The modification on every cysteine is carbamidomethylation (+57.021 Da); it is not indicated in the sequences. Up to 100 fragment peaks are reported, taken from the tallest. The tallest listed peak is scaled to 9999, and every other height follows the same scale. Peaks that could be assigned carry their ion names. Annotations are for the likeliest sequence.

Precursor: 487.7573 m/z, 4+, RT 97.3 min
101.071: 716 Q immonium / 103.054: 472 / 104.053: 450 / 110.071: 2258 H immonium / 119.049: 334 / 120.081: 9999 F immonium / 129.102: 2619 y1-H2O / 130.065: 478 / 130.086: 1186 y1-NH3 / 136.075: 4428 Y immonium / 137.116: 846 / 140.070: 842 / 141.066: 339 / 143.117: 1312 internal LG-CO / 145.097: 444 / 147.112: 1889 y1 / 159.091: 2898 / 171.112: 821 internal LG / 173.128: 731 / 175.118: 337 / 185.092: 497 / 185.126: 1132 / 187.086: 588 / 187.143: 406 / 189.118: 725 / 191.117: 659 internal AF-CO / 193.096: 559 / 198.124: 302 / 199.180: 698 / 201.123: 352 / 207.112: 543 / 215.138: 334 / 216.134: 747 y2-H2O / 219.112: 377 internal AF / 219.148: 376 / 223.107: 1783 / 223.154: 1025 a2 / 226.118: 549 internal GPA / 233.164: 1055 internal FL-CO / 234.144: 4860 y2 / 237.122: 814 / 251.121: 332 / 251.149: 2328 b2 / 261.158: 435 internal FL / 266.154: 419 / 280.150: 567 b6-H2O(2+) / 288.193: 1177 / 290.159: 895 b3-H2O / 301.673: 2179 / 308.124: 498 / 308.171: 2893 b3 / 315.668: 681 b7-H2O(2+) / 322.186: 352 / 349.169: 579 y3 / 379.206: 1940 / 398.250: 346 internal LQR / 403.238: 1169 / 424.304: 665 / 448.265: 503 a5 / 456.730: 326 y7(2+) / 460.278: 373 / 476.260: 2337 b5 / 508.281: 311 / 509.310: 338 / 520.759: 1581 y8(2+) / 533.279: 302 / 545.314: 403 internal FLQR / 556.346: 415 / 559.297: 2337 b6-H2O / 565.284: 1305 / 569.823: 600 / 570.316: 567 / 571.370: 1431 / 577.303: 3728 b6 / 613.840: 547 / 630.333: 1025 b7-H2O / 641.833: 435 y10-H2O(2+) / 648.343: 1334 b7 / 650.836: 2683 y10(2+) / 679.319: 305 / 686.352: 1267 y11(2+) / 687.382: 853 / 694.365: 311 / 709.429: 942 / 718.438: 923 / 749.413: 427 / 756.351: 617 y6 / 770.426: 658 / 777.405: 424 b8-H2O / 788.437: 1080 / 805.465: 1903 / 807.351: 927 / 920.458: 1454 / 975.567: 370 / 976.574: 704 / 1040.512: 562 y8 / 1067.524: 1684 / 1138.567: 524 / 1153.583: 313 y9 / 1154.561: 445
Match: HLGPATAFLQRPYFDSK
Match probability: 99%
PTMs: none | Formula: C91H134N24O24 | Theoretical neutral mass: 1947.0003 Da | Bonds covered: 12 of 16 | Observed mass: 1947.000 Da | Residues whose order the peaks leave open: H1-L2, P4-A5, P12-F14

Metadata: The sample is from Homo sapiens. Sample details: material: cultured cells; method: SILAC triplex (light, medium, heavy), Q Exactive HCD DDA; mixed cell types: embryonic stem cells, embryonic stem cell-derived MSC, bone marrow-derived MSC; extract: chromatin-bound protein fraction; fraction: 12. The sample was digested using trypsin. Dissociation method: HCD.